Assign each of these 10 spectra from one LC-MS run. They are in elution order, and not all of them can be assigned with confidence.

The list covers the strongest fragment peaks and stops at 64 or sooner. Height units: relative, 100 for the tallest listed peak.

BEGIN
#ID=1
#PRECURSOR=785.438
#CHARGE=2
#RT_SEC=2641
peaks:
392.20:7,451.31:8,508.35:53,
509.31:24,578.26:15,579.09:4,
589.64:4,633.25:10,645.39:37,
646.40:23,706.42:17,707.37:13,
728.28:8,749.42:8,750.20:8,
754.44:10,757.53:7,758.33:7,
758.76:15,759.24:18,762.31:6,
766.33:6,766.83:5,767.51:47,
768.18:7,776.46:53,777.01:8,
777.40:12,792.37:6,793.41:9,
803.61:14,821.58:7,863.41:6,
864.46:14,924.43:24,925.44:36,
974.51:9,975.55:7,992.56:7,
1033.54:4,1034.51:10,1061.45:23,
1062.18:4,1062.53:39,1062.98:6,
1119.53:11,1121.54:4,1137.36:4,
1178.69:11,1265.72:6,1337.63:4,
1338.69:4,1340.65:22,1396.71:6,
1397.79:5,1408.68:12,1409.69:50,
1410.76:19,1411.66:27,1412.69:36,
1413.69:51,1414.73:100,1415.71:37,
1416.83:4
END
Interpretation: [TMTpro]-SGEQAFHGK[TMTpro] as its M+1 isotope 0.95
Matched peaks:
392.20 b1
451.31 y1
508.35 y2
509.31 y2 isotope
578.26 b3
579.09 b3 isotope
645.39 y3
706.42 b4
749.42 a5
777.40 b5
792.37 y4
863.41 y5
924.43 b6
974.51 y6-NH3
975.55 y6-NH3 isotope
1033.54 a7
1061.45 b7

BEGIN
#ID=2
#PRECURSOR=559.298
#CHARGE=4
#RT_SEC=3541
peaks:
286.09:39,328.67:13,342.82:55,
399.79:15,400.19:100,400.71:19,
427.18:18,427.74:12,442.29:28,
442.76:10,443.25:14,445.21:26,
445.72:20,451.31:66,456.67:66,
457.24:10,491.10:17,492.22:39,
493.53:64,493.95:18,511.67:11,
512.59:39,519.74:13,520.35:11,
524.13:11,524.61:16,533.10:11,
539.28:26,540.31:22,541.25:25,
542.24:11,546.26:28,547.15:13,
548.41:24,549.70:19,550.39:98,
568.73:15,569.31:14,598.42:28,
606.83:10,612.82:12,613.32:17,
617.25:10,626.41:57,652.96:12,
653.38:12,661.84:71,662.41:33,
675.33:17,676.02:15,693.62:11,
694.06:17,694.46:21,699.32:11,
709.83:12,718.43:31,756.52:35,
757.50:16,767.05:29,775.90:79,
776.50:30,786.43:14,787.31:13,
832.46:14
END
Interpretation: [TMTpro]-HELDLAN[Deamidated]NHEGTFK[TMTpro] 0.65; alternatively [TMTpro]-HELDLANN[Deamidated]HEGTFK[TMTpro] 0.35
Matched peaks (best match):
286.09 b2^2
342.82 b3^2
400.19 b4^2
442.29 b1
451.31 y1
492.22 b6^2
568.73 y7^2
598.42 y2
606.83 b8^2
626.41 y8^2
661.84 y9^2
675.33 b9^2
699.32 y3
718.43 y10^2
756.52 y4
757.50 y4 isotope
775.90 y11^2
832.46 y12^2

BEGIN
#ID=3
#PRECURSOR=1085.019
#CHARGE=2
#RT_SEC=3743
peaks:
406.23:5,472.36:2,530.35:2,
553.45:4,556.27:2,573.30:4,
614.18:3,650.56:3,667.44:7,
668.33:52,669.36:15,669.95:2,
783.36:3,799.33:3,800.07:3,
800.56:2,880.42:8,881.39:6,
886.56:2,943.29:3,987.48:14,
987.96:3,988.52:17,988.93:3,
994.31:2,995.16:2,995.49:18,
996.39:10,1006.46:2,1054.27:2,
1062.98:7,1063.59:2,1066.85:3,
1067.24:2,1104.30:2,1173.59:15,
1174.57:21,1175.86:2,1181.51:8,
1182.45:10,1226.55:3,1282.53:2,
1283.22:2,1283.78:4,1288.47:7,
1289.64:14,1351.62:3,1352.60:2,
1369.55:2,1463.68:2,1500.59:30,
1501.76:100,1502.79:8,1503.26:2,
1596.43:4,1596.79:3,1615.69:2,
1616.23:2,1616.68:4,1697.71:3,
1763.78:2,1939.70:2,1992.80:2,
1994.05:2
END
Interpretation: [TMTpro]-TFDPDDADTSPETPLSR as its M+1 isotope 0.99
Matched peaks:
406.23 b1
472.36 y4
553.45 b2
556.27 y5-NH3
573.30 y5
668.33 b3
669.36 b3 isotope
799.33 y7
880.42 b5
881.39 b5 isotope
886.56 y8
987.48 y9
995.49 b6
996.39 b6 isotope
1173.59 y11
1181.51 b8
1282.53 b9
1288.47 y12
1351.62 b10-H2O
1369.55 b10
1500.59 y14
1615.69 y15

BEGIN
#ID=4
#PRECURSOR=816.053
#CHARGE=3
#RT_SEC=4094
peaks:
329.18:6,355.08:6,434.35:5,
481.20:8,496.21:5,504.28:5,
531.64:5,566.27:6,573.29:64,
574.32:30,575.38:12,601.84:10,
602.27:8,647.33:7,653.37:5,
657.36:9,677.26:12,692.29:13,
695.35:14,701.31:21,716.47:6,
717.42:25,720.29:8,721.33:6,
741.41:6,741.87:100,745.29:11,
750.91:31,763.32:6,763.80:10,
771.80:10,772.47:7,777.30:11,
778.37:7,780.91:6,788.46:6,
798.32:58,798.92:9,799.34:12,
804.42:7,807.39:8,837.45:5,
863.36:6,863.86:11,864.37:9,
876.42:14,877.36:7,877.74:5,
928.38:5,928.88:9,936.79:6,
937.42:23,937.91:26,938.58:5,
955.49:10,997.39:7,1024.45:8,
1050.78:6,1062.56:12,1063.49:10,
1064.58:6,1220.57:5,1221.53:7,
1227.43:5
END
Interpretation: [TMTpro]-DDEIVGESAYNDLM[Oxidation]PETAR as its M+1 isotope 0.65; alternatively [TMTpro]-DDEIVGESAYN[Deamidated]DLM[Oxidation]PETAR 0.25
Matched peaks (best match):
329.18 y3-H2O
573.29 y5
574.32 y5 isotope
601.84 b9-H2O^2
692.29 y12^2 or b10^2
720.29 y6
777.30 b4
798.32 b12-H2O^2
863.86 b13^2
876.42 b5
877.36 b5 isotope
937.42 b14^2
1062.56 b7 or y9
1220.57 b9

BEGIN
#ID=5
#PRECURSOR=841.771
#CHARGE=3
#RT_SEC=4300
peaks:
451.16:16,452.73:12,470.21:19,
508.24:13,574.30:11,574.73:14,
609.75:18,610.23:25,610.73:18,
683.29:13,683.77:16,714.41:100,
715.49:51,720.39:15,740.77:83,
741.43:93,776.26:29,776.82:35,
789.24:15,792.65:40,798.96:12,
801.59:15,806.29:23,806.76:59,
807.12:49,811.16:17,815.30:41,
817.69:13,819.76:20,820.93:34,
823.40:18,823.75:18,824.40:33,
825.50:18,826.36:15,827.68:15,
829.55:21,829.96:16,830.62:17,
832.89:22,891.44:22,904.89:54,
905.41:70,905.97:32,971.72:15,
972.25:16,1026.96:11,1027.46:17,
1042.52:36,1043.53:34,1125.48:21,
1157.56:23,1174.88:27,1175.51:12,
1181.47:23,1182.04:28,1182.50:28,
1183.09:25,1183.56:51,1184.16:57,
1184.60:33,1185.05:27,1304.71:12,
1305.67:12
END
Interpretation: [TMTpro]-GREGAEATAAFDAEQPFPVVR as its M+1 isotope 0.99
Matched peaks:
452.73 b6^2
470.21 y4
574.30 b9^2
610.23 b10^2
683.77 b11^2
714.41 y6
715.49 y6 isotope
740.77 b12^2
776.82 b13^2
824.40 y7-H2O
825.50 y7-H2O isotope
905.41 b15^2
1027.46 b17^2
1042.52 y9
1125.48 b19^2
1157.56 y10
1174.88 b20^2
1304.71 y11
1305.67 y11 isotope

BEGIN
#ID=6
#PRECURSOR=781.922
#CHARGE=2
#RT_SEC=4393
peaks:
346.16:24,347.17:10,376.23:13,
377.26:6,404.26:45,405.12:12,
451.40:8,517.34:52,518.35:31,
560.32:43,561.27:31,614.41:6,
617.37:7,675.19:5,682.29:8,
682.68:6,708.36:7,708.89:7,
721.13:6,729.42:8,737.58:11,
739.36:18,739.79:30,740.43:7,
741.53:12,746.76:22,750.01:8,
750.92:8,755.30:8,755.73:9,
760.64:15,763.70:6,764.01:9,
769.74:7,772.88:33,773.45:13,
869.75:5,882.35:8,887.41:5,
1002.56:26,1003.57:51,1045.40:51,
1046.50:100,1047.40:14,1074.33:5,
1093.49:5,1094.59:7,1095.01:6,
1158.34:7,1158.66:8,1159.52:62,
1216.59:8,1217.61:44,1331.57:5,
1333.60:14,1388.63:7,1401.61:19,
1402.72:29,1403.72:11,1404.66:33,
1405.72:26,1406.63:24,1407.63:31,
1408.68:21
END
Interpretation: [TMTpro]-VIPC[Carbamidomethyl]LDVDNGR as its M+1 isotope 0.99
Matched peaks:
346.16 y3
376.23 a1
404.26 b1
405.12 b1 isotope
517.34 b2
560.32 y5
614.41 b3
675.19 y6
772.88 precursor-H2O^2
887.41 b5
1002.56 b6
1045.40 y9
1158.66 y10
1216.59 b8

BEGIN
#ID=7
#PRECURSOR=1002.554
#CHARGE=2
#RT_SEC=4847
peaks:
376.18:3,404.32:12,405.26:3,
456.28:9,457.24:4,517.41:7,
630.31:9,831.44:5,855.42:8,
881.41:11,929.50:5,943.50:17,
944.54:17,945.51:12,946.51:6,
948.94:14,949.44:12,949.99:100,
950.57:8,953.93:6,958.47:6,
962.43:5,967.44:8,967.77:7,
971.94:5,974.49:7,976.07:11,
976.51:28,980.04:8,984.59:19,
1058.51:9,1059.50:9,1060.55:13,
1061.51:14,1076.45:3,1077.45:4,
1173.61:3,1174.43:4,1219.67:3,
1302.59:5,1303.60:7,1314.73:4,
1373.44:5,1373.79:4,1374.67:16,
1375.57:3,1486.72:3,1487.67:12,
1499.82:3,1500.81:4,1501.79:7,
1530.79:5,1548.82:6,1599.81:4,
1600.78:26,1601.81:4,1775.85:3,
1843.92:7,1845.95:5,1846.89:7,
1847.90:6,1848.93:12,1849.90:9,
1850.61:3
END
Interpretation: [TMTpro]-VLLAEDDASISEPLAR as its M+1 isotope 0.90
Matched peaks:
376.18 a1
404.32 b1
405.26 b1 isotope
456.28 y4
517.41 b2
630.31 b3
855.42 y8-NH3
943.50 y9
945.51 b6
946.51 b6 isotope
1058.51 y10
1060.55 b7
1173.61 y11
1302.59 y12
1314.73 b10-NH3
1486.72 y14
1530.79 b12-NH3
1599.81 y15

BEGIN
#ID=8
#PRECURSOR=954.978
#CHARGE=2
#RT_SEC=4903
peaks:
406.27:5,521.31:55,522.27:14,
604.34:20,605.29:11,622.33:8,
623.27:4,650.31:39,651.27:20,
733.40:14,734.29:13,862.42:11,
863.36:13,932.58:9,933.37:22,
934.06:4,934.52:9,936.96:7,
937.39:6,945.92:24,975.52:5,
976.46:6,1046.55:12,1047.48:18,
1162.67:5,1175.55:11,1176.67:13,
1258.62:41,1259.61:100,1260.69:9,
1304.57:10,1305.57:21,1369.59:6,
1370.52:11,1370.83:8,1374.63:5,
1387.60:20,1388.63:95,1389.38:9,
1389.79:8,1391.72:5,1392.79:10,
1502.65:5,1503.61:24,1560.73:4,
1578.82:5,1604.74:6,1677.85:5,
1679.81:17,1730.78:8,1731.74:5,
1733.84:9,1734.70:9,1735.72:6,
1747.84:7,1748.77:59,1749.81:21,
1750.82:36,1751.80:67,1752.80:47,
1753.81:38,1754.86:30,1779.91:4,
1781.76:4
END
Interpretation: [TMTpro]-TDEPWIEESWVGR as its M+1 isotope 0.99
Matched peaks:
406.27 b1
521.31 b2
522.27 b2 isotope
604.34 y5
622.33 a3
650.31 b3
651.27 b3 isotope
733.40 y6
862.42 y7
933.37 b5
975.52 y8
1046.55 b6
1175.55 b7
1258.62 y10
1304.57 b8
1369.59 y11-H2O
1374.63 b9-NH3
1387.60 y11
1391.72 b9
1502.65 y12
1560.73 b10-NH3
1733.84 b12
1734.70 b12 isotope

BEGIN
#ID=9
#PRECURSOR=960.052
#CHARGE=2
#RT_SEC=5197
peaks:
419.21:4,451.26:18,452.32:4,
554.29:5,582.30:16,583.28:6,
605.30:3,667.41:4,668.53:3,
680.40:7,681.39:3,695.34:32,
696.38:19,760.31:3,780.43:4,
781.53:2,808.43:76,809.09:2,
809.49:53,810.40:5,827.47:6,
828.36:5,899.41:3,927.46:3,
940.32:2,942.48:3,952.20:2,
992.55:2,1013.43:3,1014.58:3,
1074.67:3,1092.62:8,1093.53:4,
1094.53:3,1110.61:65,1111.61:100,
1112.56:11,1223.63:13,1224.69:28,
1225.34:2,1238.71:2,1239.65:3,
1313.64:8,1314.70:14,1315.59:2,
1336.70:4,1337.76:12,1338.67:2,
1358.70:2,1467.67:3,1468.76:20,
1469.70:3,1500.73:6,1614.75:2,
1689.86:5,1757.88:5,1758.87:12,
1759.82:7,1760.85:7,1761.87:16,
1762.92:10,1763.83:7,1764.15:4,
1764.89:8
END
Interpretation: [TMTpro]-NYIIPSVFNDK[TMTpro] as its M+1 isotope 0.90; alternatively [TMTpro]-NYIIPSVFN[Deamidated]DK[TMTpro] 0.10
Matched peaks (best match):
419.21 b1
451.26 y1
452.32 y1 isotope
554.29 a2
582.30 b2
583.28 b2 isotope
667.41 a3
680.40 y3
681.39 y3 isotope
695.34 b3
696.38 b3 isotope
780.43 a4
808.43 b4
827.47 y4
992.55 b6
1013.43 y6
1074.67 b7-NH3
1092.62 y7-H2O
1110.61 y7
1223.63 y8
1238.71 b8
1336.70 y9
1467.67 b10

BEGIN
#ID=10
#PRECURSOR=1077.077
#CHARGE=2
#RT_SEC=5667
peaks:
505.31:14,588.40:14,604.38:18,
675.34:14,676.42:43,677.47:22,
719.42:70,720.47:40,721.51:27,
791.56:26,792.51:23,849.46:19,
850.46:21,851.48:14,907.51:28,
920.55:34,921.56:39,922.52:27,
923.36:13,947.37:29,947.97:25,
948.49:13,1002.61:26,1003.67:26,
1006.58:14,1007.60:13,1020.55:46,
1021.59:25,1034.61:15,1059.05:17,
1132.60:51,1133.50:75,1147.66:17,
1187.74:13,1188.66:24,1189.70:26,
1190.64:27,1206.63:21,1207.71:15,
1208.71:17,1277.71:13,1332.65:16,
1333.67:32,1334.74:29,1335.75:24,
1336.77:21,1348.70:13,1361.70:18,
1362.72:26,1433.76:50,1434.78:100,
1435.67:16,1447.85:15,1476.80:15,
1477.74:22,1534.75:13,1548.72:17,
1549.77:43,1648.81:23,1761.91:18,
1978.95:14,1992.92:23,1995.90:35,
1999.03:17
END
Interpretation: [TMTpro]-SLVDTSLPEDDLFAGIR as its M+1 isotope 0.99
Matched peaks:
505.31 b2
604.38 b3
676.42 y6
677.47 y6 isotope
719.42 b4
720.47 b4 isotope
791.56 y7
907.51 b6
1002.61 b7-H2O
1020.55 b7
1021.59 b7 isotope
1132.60 y10
1332.65 y12
1361.70 b10
1433.76 y13
1476.80 b11
1548.72 y14

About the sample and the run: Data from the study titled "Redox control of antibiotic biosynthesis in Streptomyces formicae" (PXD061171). Biological source: Streptomyces formicae. Proteins were cut into peptides with trypsin. Acquisition details: instrument Orbitrap Eclipse, fragmentation CID. Expect fragment mass errors of up to 0.5 m/z.